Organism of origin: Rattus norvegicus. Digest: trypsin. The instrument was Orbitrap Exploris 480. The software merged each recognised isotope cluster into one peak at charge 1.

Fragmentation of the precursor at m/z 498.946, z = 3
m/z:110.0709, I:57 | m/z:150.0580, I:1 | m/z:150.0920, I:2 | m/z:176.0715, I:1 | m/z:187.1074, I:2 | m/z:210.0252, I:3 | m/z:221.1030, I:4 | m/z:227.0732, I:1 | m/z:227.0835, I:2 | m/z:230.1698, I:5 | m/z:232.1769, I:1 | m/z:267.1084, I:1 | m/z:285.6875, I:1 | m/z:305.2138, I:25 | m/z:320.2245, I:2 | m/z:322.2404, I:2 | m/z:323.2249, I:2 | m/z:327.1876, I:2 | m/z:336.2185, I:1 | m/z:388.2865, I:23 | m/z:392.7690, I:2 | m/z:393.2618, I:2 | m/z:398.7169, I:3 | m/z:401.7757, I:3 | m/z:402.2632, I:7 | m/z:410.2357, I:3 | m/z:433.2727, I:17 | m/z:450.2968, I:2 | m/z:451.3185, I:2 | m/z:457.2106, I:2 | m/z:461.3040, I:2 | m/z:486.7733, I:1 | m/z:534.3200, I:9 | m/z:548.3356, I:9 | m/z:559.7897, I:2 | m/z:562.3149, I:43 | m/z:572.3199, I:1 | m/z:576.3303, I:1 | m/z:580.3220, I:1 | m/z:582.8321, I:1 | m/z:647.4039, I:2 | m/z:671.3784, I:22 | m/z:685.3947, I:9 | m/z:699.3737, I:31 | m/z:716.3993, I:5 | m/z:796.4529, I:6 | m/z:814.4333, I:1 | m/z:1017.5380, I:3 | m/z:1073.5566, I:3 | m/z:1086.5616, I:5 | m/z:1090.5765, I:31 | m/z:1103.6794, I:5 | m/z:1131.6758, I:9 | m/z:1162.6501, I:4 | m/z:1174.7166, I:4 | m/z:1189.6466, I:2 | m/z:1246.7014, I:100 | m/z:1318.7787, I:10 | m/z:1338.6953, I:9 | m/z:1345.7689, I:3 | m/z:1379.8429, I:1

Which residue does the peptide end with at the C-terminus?
Methionine, M.

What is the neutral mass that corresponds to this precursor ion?
It comes to 1493.816 Da, via (m/z − 1.00728) × 3.

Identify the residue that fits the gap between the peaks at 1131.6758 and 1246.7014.
Difference 115.0256, in line with aspartate (D) (residue mass 115.0269).

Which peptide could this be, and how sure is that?
[+304.2071]-QEHK[+304.2071]DVM (confidence 95%)

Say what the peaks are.
110.0709: imm H | 150.0580: y1 | 267.1084: int(EH) | 305.2138: intact tag | 433.2727: b1 | 534.3200: a2 | 548.3356: int(K[+304.2071]D) | 562.3149: b2 | 647.4039: int(K[+304.2071]DV) | 671.3784: a3 | 685.3947: int(HK[+304.2071]D) | 699.3737: b3 | 796.4529: y4 | 814.4333: int(EHK[+304.2071]D) | 1103.6794: a4 | 1131.6758: b4 | 1246.7014: b5 | 1345.7689: b6

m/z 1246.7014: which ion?
m/z 1246.7014, ion b5, the first 5 residues (QEHKD), charge 1+.